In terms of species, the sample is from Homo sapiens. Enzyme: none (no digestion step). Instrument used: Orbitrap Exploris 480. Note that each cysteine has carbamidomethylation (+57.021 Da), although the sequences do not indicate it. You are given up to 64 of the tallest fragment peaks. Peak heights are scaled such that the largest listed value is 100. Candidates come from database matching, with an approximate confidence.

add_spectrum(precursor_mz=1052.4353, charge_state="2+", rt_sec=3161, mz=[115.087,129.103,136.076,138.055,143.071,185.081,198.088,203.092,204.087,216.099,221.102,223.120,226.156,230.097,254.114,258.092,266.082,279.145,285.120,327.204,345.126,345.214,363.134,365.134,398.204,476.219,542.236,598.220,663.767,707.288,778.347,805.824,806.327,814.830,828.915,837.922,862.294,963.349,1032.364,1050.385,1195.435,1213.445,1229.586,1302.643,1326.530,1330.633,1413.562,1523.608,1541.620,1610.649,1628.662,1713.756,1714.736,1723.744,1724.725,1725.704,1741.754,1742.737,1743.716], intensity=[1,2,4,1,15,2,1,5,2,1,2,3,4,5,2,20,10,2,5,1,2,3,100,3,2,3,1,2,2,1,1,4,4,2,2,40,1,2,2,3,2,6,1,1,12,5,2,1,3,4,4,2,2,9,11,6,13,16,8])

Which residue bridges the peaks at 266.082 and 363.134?
gap=97.052; residue=proline (P); residue mass=97.053

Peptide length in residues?
A total of 18 residues.

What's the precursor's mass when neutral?
2102.856 Da, i.e. (m/z − 1.00728) × 2.

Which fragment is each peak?
ion	m/z
y2 +CS	266.082
y3 +P	363.134
y4 +I	476.219
y7 +SQS	778.347
b5	542.236
b7 +CC	862.294
b8 +T	963.349
b9 +S	1050.385
b10 +Y	1213.445
b11 +I	1326.530
b11²⁺	663.767
b12 +S	1413.562
b12²⁺	707.288
b13 +Q	1541.620
b14 +S	1628.662
b14²⁺	814.830
b15 +I	1741.754
y3-H2O	345.126
b9-H2O	1032.364
b10-H2O	1195.435
b10-H2O²⁺	598.220
b13-H2O	1523.608
b14-H2O	1610.649
b14-H2O²⁺	805.824
b15-H2O	1723.744
b15-NH3	1724.725
internal SQ-H2O	198.088
internal SQ	216.099
internal PC-CO	230.097
internal PC	258.092
imm. Y	136.076
b14-H2O²⁺ isotope	806.327

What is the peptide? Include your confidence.
HFAADCCTSYISQSIPCS - very high, 99%

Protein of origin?
C-C motif chemokine 15 (CCL15, Q16663), residues 48 to 65.